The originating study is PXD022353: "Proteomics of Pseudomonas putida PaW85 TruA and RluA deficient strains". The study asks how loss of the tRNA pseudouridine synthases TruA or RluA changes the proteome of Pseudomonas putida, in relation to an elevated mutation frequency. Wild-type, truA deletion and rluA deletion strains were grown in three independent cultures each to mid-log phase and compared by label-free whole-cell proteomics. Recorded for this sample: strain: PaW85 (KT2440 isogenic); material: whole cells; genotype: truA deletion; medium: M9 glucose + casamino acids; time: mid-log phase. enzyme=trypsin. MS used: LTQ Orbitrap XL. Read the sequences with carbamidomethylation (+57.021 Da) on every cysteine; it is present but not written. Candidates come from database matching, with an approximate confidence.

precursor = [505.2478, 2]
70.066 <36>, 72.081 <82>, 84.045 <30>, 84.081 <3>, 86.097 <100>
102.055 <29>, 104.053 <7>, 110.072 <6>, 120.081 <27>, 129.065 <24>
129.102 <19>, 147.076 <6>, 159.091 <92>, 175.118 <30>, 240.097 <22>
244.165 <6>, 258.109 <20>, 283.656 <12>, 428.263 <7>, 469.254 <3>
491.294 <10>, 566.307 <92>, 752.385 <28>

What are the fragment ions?
immonium P at 70.066, immonium E-H2O at 84.045, a1 at 102.055, immonium F at 120.081, immonium W at 159.091, y1 at 175.118, b2-H2O at 240.097, b2 at 258.109, y4++ at 283.656, y3 at 469.254, y4 at 566.307, y5 at 752.385

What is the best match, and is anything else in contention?
EQWPFFR
Probability correct: 0.98